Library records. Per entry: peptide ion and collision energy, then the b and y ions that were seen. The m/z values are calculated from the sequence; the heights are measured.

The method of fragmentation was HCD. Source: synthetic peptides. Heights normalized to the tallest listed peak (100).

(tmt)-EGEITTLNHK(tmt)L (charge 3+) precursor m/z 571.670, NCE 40
313.713 / 17 = y3²⁺
359.213 / 9 = b1
370.734 / 5 = y4²⁺
416.234 / 7 = b2
489.360 / 71 = y2
528.324 / 7 = y7²⁺
545.277 / 100 = b3
612.825 / 5 = b9²⁺
626.419 / 28 = y3
658.361 / 48 = b4
740.462 / 28 = y4
759.409 / 27 = b5
853.546 / 7 = y5
860.456 / 30 = b6
973.540 / 8 = b7
1087.583 / 9 = b8

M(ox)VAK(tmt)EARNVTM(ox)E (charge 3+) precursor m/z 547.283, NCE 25
148.060 / 28 = y1
247.111 / 17 = b2
295.096 / 40 = y2
318.148 / 6 = b3
338.207 / 20 = b4²⁺
396.144 / 17 = y3
402.728 / 9 = b5²⁺
438.247 / 3 = b6²⁺
516.297 / 3 = b7²⁺
573.319 / 8 = b8²⁺
622.853 / 40 = b9²⁺
661.850 / 20 = y9²⁺
673.377 / 100 = b10²⁺
697.369 / 70 = y10²⁺
746.903 / 57 = y11²⁺
765.356 / 7 = y6
836.393 / 7 = y7
965.436 / 9 = y8

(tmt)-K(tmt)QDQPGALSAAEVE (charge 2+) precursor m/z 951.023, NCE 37
148.060 / 13 = y1
247.129 / 17 = y2
587.428 / 16 = b1
592.345 / 100 = b7²⁺
648.887 / 54 = b8²⁺
692.403 / 48 = b9²⁺
715.487 / 7 = b2
727.922 / 26 = b10²⁺
763.441 / 19 = b11²⁺
827.962 / 11 = b12²⁺
830.514 / 68 = b3
958.572 / 31 = b4
1112.646 / 6 = b6
1183.684 / 10 = b7
1296.768 / 4 = b8
1454.837 / 1 = b10

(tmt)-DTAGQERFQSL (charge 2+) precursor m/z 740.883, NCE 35
132.102 / 9 = y1
219.134 / 14 = y2
345.197 / 100 = b1
347.193 / 6 = y3
446.245 / 29 = b2
494.261 / 63 = y4
517.282 / 49 = b3
567.791 / 11 = b8²⁺
574.303 / 26 = b4
631.820 / 37 = b9²⁺
650.362 / 34 = y5
675.336 / 31 = b10²⁺
702.362 / 57 = b5
779.405 / 9 = y6
831.405 / 34 = b6
907.463 / 6 = y7
964.485 / 17 = y8
1035.522 / 23 = y9
1136.569 / 69 = y10

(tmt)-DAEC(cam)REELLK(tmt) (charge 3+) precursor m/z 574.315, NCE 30
245.184 / 1 = y2²⁺
345.197 / 12 = b1
376.276 / 23 = y1
416.234 / 3 = b2
431.208 / 12 = b5²⁺
489.360 / 16 = y2
495.729 / 6 = b6²⁺
508.819 / 2 = y6²⁺
545.277 / 44 = b3
560.251 / 25 = b7²⁺
588.834 / 100 = y7²⁺
602.444 / 18 = y3
616.793 / 5 = b8²⁺
673.335 / 5 = b9²⁺
688.874 / 19 = y9²⁺
705.307 / 3 = b4
731.486 / 5 = y4
860.529 / 4 = y5

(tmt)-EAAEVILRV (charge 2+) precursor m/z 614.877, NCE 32
118.086 / 1 = y1
274.187 / 8 = y2
359.213 / 43 = b1
387.271 / 5 = y3
430.250 / 18 = b2
500.355 / 11 = y4
501.287 / 14 = b3
556.337 / 100 = b8²⁺
599.424 / 41 = y5
630.330 / 70 = b4
729.398 / 66 = b5
799.504 / 12 = y7
842.482 / 50 = b6
870.541 / 29 = y8
955.566 / 14 = b7

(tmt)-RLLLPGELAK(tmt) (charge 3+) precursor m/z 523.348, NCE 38
193.639 / 6 = b1²⁺
250.181 / 6 = b2²⁺
280.702 / 3 = y3²⁺
306.723 / 14 = b3²⁺
363.265 / 24 = b4²⁺
376.276 / 49 = y1
386.271 / 6 = b1
411.792 / 15 = b5²⁺
422.260 / 21 = y6²⁺
440.303 / 14 = b6²⁺
447.313 / 100 = y2
499.355 / 3 = b2
504.824 / 68 = b7²⁺
560.397 / 44 = y3
561.366 / 22 = b8²⁺
596.884 / 7 = b9²⁺
612.439 / 16 = b3
689.440 / 14 = y4
725.523 / 29 = b4
746.461 / 35 = y5
843.514 / 32 = y6
879.598 / 5 = b6
1008.640 / 17 = b7
1121.724 / 2 = b8
1192.761 / 2 = b9